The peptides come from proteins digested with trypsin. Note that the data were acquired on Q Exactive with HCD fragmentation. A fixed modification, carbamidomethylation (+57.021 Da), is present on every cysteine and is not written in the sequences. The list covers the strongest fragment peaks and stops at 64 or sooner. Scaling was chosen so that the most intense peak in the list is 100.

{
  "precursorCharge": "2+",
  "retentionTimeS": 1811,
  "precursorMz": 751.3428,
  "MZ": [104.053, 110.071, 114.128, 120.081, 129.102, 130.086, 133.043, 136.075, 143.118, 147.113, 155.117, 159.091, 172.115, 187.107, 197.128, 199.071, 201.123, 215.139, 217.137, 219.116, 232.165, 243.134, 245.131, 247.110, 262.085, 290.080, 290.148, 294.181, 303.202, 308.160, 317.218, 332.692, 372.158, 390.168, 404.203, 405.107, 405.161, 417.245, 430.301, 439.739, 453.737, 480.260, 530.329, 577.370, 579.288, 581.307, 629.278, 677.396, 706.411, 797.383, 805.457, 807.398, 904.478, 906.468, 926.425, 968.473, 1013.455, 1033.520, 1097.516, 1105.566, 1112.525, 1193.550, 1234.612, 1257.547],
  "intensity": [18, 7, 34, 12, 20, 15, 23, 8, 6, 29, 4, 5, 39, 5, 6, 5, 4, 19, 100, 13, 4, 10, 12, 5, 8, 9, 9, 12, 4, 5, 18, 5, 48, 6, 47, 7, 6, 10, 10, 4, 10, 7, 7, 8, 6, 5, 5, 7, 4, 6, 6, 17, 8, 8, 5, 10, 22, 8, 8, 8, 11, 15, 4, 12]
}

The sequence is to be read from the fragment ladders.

Precursor neutral mass is 1500.671 Da (m/z 751.3428, charge state 2+).

The y series is read from the C-terminus and starts from water plus a proton (19.018):
y1 147.113: +128.095 = K
y2 294.181: +147.068 = F
y3 480.260: +186.079 = W
y4 581.307: +101.047 = T
y6 797.383: +216.076 = maybe D + T, or E + S; order not shown
y7 926.425: +129.042 = E
y8 1013.455: +87.030 = S
y9 1112.525: +99.070 = V
The last y ion falls 389.15 short of MH+, which corresponds to an unresolved gap

b-ion ladder, read starting at the N-terminus, from a single proton (1.007):
b2 243.134: +242.127 = maybe E + L/I, or K + N; order not shown
b3 390.168: +147.034 = M(+15.99)

Reading, N- to C-terminus: <gap 242.127>M(ox)VSE<gap 216.076>TWFK (unresolved stretches are given as masses).

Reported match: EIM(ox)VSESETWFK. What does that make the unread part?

242.127 Da is EI, whose residues add up to 242.127.
216.076 Da is SE, whose residues add up to 216.075.
Total: 1500.681 Da calculated, 1500.671 Da from the precursor.

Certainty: 90%
Annotated peaks:
372.158	b3-H2O
147.113	y1
1013.455	y8
129.102	y1-H2O
215.139	a2
104.053	imm(M)
130.086	y1-NH3
120.081	imm(F)
294.181	y2
1112.525	y9
243.134	b2
480.260	y3
797.383	y6
390.168	b3
159.091	imm(W)
581.307	y4
926.425	y7